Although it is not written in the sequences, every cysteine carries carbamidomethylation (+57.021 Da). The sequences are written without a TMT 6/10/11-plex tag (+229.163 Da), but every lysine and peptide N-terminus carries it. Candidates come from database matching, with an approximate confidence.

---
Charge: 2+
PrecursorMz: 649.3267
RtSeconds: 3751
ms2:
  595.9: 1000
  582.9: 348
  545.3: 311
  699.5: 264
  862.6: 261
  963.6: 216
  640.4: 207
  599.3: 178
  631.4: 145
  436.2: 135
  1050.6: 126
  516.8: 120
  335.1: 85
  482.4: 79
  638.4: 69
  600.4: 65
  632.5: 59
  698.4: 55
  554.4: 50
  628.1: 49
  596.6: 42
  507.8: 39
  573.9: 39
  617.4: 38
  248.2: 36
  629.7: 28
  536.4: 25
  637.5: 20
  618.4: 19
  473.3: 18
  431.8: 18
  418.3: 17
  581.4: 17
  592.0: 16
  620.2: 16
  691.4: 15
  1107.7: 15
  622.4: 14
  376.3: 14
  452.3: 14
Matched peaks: 248.2 y3+ +GGD, 335.1 y4+ +S, 436.2 y5+ +T, 599.3 y6+ +Y, 698.4 y7+ +V, 600.4 b3+ +QLE, 699.5 b4+ +V, 862.6 b5+ +Y, 963.6 b6+ +T, 1050.6 b7+ +S, 1107.7 b8+ +G, 418.3 y5-H2O+, 640.4 precursor-H2O++
Sequence: QLEVYTSGGD
Estimated confidence: 99%
Modified residues: only the fixed ones | Chemical formula: C53[13C]4H89N12[15N]O21 | From protein: Eukaryotic translation initiation factor 3 subunit L (EIF3L, Q9Y262) | Protein positions: 243-252 | Taxon: Homo sapiens | Measured neutral mass: 1296.639 Da | Peptide ends: one end was not made by the enzyme | Stretches of unproven order: Q1-E3, G9-D10

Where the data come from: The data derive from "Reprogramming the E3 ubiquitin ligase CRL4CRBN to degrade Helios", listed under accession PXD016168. Species: Homo sapiens. Experimental condition: run type: fraction series; strain: Jurkat; material: cells; health: T-cell acute lymphoblastic leukemia cell line; time: 4 hours; tmt channels: vehicle (DMSO) x3, ALV1 1 µM, ALV2 1 µM; fraction: 12. Cleaved with trypsin. Precursors were fragmented using CID; instrument: Orbitrap Fusion Lumos. Fragment m/z values are accurate only to about 0.5.